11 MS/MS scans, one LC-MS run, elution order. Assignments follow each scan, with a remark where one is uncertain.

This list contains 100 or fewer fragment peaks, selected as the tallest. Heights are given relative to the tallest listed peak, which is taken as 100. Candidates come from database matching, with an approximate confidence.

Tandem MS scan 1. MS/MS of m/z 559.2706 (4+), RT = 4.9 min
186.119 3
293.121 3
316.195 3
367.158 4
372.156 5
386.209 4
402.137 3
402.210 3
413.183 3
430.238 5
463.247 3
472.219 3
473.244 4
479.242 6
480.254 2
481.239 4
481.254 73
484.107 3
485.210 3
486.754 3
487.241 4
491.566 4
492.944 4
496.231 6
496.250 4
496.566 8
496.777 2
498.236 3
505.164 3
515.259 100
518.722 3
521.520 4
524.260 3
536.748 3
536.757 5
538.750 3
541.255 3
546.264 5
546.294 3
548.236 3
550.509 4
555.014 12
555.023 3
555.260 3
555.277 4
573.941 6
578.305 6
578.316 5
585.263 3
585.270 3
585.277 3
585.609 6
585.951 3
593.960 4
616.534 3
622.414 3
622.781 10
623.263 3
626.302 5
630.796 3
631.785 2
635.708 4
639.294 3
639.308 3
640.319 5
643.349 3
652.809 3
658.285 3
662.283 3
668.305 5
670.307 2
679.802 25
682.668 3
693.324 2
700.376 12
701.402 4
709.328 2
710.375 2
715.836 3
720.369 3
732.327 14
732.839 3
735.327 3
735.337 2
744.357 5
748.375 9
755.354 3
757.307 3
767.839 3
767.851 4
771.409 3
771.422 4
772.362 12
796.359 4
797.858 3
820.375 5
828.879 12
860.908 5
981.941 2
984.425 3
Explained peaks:
ion	m/z
y7 2+	386.209
y9 2+	487.241
prec-NH3 4+	555.014
prec-NH3 4+ iso1	555.260
b6-NH3	626.302
b6	643.349
y14 2+	732.327
b7	771.409
y15 2+	796.359
Peptide candidates:
  LNQSISQM[Oxidation]AGQSCVQLSISHS - 40%
  something unlisted - 60%
Precursor neutral mass: 2233.053 Da

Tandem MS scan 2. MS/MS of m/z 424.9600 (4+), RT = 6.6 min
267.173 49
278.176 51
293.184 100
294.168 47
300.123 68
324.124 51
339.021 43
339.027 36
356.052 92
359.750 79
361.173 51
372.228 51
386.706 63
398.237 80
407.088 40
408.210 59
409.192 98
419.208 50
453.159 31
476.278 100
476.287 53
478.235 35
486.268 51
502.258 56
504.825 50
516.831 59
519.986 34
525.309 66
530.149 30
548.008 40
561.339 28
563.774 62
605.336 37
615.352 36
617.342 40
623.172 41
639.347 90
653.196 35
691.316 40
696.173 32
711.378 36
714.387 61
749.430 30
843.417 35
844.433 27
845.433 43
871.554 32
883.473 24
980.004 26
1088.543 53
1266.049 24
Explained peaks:
ion	m/z
b2	294.168
b3	408.210
y4	476.287
y10 2+	563.774
y6	714.387
y7	843.417
Peptide candidates:
  RHNYEGPETHTSLR - 90%
Monoisotopic mass: 1695.8077 Da
Error: +1.9 ppm
Share of listed intensity explained: 12%
Precursor neutral mass: 1695.811 Da

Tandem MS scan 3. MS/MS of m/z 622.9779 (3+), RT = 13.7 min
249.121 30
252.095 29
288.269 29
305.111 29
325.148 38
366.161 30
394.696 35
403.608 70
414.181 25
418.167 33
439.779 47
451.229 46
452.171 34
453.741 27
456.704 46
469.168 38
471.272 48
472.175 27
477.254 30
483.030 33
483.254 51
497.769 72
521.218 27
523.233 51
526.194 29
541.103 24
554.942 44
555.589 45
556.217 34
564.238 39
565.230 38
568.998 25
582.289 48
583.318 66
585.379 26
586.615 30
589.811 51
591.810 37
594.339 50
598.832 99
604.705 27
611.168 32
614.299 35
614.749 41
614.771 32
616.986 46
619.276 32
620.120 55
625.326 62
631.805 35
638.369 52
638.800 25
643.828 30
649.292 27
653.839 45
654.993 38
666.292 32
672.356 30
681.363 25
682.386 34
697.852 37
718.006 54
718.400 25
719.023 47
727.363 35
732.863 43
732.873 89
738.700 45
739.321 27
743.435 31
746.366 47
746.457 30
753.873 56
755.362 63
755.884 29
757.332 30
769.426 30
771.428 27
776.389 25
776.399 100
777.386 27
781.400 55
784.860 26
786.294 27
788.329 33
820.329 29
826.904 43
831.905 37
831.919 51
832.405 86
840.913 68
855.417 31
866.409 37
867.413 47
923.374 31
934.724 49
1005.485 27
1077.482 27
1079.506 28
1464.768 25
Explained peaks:
ion	m/z
y9 2+	453.741
y12 2+	625.326
y13 2+	653.839
y7	682.386
y15 2+	732.873
b15-H2O 2+	746.366
y8	769.426
y16 2+	776.389
y17-H2O 2+	831.905
y17-NH3 2+	832.405
y17 2+	840.913
Peptide candidates:
  SVESASGETLHSPKVGQPG - 90%
Monoisotopic mass: 1865.9119 Da
Error: -0.0 ppm
Share of listed intensity explained: 14%
Source protein: Alpha-2-HS-glycoprotein (Ahsg, P29699)
Protein's organism: Mus musculus
Precursor neutral mass: 1865.912 Da

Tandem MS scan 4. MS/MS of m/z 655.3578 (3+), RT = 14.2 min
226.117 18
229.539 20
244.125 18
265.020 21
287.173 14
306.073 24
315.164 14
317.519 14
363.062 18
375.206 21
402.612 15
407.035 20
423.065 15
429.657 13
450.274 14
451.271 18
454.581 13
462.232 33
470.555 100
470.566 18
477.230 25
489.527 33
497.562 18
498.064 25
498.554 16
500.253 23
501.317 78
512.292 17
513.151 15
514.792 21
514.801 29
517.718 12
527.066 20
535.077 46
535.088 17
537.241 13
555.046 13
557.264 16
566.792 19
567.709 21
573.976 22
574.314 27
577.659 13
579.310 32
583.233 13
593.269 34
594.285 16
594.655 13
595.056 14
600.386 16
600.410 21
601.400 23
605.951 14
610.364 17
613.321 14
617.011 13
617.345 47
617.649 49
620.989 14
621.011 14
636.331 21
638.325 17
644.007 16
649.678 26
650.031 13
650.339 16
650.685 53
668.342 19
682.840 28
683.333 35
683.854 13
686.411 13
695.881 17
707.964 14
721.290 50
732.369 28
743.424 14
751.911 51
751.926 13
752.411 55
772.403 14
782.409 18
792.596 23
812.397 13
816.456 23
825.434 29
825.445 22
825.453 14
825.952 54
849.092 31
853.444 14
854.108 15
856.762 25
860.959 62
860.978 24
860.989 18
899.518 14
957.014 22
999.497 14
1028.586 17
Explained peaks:
ion	m/z
b2-H2O	226.117
b2	244.125
a3	287.173
b3	315.164
y8 2+	450.274
b4	462.232
y4	501.317
y9 2+	514.792
y15 3+	574.314
b5	593.269
y5	600.386
y16 3+	617.011
prec-NH3 3+	649.678
b12 2+	682.840
b13 2+	732.369
y13 2+	751.911
y13 2+ iso1	752.411
y14 2+	825.445
y15 2+	860.959
y9	1028.586
Peptide candidates:
  DKAFMSKQEGNKVVNRL - 90%
Monoisotopic mass: 1963.0309 Da
Error: +10.5 ppm
Share of listed intensity explained: 25%
Precursor neutral mass: 1963.052 Da

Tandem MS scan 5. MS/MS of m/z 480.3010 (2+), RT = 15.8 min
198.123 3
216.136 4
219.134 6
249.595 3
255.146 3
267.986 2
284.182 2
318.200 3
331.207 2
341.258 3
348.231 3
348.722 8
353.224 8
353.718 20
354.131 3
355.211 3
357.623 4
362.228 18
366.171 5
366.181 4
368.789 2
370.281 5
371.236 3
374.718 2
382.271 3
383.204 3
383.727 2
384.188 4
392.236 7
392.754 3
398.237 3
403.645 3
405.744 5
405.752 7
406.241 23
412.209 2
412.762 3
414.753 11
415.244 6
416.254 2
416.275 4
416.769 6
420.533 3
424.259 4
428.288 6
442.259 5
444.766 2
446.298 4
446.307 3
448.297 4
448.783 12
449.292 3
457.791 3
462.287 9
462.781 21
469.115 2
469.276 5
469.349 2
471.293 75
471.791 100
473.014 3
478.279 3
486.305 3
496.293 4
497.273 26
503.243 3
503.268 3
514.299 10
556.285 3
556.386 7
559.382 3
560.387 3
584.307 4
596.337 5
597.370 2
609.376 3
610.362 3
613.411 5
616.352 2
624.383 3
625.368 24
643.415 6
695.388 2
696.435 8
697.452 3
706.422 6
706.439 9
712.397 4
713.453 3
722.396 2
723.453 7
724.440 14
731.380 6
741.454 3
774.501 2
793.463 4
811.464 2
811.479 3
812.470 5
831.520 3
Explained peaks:
ion	m/z
int SK-H2O	198.123
int SK	216.136
y2	219.134
y3	318.200
int LKV	341.258
b7-H2O 2+	362.228
int KLK	370.281
b7 2+	371.236
b4-H2O	383.204
b4-NH3	384.188
b8-H2O 2+	405.744
b8-NH3 2+	406.241
b8 2+	414.753
y8 2+	416.275
y4-H2O	428.288
y4	446.298
int KLKV	469.349
prec-H2O 2+	471.293
prec-NH3 2+	471.791
a5	486.305
b5-H2O	496.293
b5-NH3	497.273
b5	514.299
y5	559.382
b6-H2O	624.383
b6-NH3	625.368
b7-H2O	723.453
b7-NH3	724.440
b7	741.454
y7	774.501
b8-NH3	811.464
y8	831.520
Peptide candidates:
  QGSKLKVSL - 99%
Monoisotopic mass: 958.5811 Da
Error: +6.6 ppm
Share of listed intensity explained: 56%
Source protein: RNA-binding protein EWS (Ewsr1, Q61545)
Protein's organism: Mus musculus
Precursor neutral mass: 958.587 Da

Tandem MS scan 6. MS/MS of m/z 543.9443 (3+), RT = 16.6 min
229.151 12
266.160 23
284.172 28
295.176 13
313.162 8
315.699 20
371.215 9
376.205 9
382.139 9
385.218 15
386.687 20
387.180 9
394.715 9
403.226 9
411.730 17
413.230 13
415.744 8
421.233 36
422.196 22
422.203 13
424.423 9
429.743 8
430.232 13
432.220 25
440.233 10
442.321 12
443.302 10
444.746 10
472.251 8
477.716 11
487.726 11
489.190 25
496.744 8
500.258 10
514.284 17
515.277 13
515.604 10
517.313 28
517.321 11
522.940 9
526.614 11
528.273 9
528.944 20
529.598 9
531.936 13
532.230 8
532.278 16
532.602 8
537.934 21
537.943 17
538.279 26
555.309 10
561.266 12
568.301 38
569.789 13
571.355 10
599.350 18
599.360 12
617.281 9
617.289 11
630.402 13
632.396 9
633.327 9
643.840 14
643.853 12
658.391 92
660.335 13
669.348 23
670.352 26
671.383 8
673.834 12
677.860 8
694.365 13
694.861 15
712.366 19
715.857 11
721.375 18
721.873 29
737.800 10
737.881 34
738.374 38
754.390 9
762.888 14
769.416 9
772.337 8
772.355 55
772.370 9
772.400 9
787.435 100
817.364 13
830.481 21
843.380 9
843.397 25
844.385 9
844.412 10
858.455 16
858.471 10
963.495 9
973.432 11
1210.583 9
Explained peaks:
ion	m/z
y2-H2O	266.160
y2	284.172
b7-H2O 2+	385.218
y6 2+	386.687
int FHK	413.230
y3	421.233
y7 2+	422.203
b8 2+	429.743
b4	432.220
y8-H2O 2+	477.716
int CTFH	489.190
b5-NH3	528.273
prec-H2O 3+	537.943
prec-H2O 3+ iso1	538.279
y4	568.301
b6	658.391
y5	669.348
b12 2+	673.834
y11 2+	677.860
y12-H2O 2+	712.366
y12 2+	721.375
y12 2+ iso1	721.873
b13 2+	737.881
y13-H2O 2+	762.888
b7-H2O	769.416
y6	772.355
b7	787.435
a8	830.481
y7	843.397
b8	858.471
Peptide candidates:
  STSRLLEACTFHKH - 99%
Monoisotopic mass: 1628.8093 Da
Error: +1.1 ppm
Share of listed intensity explained: 47%
Source protein: Serotransferrin (Tf, Q921I1)
Protein's organism: Mus musculus
Precursor neutral mass: 1628.811 Da

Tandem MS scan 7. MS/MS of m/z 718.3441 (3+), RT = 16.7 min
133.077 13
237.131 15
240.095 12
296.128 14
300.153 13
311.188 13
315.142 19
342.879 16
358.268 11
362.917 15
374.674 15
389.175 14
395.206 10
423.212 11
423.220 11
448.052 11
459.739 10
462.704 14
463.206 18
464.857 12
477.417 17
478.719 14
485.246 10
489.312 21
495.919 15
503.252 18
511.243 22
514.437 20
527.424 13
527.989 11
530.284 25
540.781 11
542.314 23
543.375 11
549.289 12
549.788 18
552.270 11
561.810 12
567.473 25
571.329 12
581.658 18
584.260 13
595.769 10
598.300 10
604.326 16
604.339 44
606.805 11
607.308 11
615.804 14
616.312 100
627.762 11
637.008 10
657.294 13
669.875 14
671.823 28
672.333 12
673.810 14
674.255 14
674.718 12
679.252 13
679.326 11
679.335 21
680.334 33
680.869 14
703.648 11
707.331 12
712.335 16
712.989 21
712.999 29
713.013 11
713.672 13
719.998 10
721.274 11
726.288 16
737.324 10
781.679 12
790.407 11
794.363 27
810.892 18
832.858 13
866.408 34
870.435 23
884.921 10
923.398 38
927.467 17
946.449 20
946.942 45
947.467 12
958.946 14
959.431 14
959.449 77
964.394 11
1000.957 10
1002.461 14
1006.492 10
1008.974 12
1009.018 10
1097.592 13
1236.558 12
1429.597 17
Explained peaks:
ion	m/z
b2	237.131
b6-NH3 2+	389.175
b3	423.212
y7 2+	459.739
y4	489.312
y8 2+	503.252
y5	604.326
y10-H2O 2+	606.805
y10-NH3 2+	607.308
y10 2+	615.804
y11-NH3 2+	671.823
b5	679.335
y11 2+	680.334
prec-H2O 3+	712.335
y6	790.407
b6	794.363
b13 2+	832.858
b7	923.398
b15 2+	946.449
y15 2+	958.946
b8-H2O	1002.461
Peptide candidates:
  HVWQQDEPQSQWDKVKD - 99%
Monoisotopic mass: 2151.9974 Da
Error: +6.1 ppm
Share of listed intensity explained: 22%
Source protein: Apolipoprotein A-I (Apoa1, Q00623)
Protein's organism: Mus musculus
Precursor neutral mass: 2152.010 Da

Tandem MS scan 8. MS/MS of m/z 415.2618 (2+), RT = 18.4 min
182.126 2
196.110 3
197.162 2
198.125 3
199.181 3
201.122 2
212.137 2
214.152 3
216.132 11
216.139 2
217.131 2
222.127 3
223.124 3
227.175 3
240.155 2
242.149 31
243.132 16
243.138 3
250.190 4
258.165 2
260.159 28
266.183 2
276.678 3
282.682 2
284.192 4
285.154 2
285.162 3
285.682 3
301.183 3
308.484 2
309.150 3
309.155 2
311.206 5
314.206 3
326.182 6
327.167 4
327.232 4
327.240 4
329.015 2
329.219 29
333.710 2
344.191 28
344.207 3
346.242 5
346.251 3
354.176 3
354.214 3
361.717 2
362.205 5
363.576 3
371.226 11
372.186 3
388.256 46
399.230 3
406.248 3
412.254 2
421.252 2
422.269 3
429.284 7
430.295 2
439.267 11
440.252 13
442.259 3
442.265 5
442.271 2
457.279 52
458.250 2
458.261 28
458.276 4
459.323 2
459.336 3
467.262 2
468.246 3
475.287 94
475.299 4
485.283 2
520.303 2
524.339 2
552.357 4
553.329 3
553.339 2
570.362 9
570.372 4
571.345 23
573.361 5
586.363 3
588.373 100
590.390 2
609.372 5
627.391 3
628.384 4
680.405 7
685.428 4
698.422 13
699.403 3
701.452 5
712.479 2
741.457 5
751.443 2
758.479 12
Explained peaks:
ion	m/z
int II-CO	199.181
int IS	201.122
a3	214.152
int II	227.175
b3	242.149
y2-NH3	243.132
y2	260.159
b6-H2O 2+	276.678
b6 2+	285.682
int ISK-H2O	311.206
int IIS	314.206
int SKQ-H2O	326.182
int ISK	329.219
int SKQ	344.191
y3-NH3	371.226
y3	388.256
prec-H2O 2+	406.248
b5	442.265
y4-H2O	457.279
y4-NH3	458.261
y4	475.287
b6-H2O	552.357
b6-NH3	553.339
b6	570.362
y5-NH3	571.345
y5	588.373
b7-H2O	680.405
b7	698.422
y6	701.452
y7-NH3	741.457
y7	758.479
Peptide candidates:
  AGIISKQL - 70%
  QLISKQL - 20%
Different peptides fit this precursor.
Precursor neutral mass: 828.509 Da

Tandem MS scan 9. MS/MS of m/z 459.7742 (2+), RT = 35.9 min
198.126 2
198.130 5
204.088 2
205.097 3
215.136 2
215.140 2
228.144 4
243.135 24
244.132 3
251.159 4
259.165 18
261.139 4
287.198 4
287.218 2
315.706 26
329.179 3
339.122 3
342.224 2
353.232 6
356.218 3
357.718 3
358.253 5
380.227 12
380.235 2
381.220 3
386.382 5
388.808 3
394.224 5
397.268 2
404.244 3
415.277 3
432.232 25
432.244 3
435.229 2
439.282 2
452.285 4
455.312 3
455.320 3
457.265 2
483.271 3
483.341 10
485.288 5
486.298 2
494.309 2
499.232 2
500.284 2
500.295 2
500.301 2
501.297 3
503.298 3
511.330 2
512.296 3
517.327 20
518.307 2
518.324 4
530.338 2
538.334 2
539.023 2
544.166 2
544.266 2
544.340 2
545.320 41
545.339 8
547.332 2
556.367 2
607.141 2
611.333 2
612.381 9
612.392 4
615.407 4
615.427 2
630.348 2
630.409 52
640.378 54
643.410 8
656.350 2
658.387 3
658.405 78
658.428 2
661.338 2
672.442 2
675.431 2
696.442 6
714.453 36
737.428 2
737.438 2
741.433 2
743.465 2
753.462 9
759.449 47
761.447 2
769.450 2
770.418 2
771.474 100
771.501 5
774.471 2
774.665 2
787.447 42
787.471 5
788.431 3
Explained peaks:
ion	m/z
b2	205.097
int AR	228.144
y2-H2O	243.135
y3-H2O	356.218
b7 2+	394.224
a4	404.244
b4	432.232
a5	517.327
b5	545.320
a6	630.409
y5	643.410
b6	658.405
y6-H2O	696.442
y6	714.453
y7-H2O	753.462
a7	759.449
b7-NH3	770.418
y7	771.474
b7	787.447
Peptide candidates:
  FGARLLEL - 99%
Monoisotopic mass: 917.5335 Da
Error: +0.4 ppm
Share of listed intensity explained: 60%
Source protein: Large proline-rich protein BAG6 (Bag6, Q9Z1R2)
Protein's organism: Mus musculus
Precursor neutral mass: 917.534 Da

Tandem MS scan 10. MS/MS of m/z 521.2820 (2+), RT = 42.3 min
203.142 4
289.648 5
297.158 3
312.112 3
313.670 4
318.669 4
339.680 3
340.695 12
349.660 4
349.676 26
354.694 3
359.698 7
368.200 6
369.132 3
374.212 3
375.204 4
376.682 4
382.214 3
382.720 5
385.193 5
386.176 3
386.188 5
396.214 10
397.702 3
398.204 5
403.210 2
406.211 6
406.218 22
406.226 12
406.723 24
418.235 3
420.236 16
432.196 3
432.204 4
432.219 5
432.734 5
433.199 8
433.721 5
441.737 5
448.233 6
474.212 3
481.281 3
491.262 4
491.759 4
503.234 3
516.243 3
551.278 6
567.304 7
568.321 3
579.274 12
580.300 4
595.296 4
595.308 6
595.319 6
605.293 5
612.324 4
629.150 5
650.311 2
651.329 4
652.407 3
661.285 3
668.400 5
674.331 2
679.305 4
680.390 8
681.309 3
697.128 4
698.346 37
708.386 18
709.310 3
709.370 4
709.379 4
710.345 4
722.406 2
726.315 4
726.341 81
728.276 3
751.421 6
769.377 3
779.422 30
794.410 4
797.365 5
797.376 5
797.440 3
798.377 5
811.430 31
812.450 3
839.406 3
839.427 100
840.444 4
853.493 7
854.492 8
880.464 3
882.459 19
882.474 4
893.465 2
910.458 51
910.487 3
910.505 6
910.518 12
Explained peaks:
ion	m/z
y2	203.142
b4	432.204
int GSRF	448.233
a5	551.278
b5	579.274
a6	698.346
b6-NH3	709.310
b6	726.341
a7	811.430
b7	839.427
y7	853.493
y7 iso1	854.492
a8	882.474
b8	910.458
y8	910.518
Peptide candidates:
  MGSRFFLAL - 99%
Monoisotopic mass: 1040.5477 Da
Error: +1.7 ppm
Share of listed intensity explained: 43%
Source protein: Apolipoprotein C-II (Apoc2, Q05020)
Protein's organism: Mus musculus
Precursor neutral mass: 1040.549 Da

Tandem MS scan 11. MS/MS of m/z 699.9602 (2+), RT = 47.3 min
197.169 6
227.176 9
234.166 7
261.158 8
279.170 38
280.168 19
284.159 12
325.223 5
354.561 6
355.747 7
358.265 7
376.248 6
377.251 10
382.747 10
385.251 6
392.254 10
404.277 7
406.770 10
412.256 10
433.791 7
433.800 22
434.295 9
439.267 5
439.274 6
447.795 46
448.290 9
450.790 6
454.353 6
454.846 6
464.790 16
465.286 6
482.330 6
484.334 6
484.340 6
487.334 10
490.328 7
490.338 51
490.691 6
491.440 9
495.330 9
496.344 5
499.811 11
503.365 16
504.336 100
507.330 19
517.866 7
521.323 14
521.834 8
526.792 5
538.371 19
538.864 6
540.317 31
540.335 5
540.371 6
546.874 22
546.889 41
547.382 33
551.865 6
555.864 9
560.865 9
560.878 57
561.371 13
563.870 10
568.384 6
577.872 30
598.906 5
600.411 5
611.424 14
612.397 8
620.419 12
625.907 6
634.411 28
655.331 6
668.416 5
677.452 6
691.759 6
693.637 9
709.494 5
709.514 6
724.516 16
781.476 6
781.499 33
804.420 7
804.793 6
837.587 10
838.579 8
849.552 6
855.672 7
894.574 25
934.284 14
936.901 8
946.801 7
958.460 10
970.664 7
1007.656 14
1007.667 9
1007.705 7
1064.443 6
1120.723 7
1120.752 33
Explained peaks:
ion	m/z
y2-H2O	261.158
y2	279.170
b3	284.159
int PVK	325.223
y3	392.254
b4	412.256
b9-NH3 2+	439.274
b9 2+	447.795
b10-H2O 2+	495.330
b10 2+	504.336
b6	540.317
b11-H2O 2+	551.865
b11 2+	560.878
b12-NH3 2+	625.907
b12 2+	634.411
b7	668.416
b8	781.499
b9	894.574
b10	1007.656
b11	1120.752
Peptide candidates:
  SPVKGAKLILIFL - 99%
Monoisotopic mass: 1397.9010 Da
Error: +3.5 ppm
Share of listed intensity explained: 37%
Source protein: Lysosome-associated membrane glycoprotein 2 (Lamp2, P17047)
Protein's organism: Mus musculus
Precursor neutral mass: 1397.906 Da

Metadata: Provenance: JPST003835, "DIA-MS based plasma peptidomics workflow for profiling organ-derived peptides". The sample was obtained from Mus musculus. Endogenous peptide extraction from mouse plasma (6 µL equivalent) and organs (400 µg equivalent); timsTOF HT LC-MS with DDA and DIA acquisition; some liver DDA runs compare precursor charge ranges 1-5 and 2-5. Recorded for this sample: material: plasma; extract: endogenous peptide extract. These are peptides measured without any protease digest. Acquisition was done on timsTOF HT.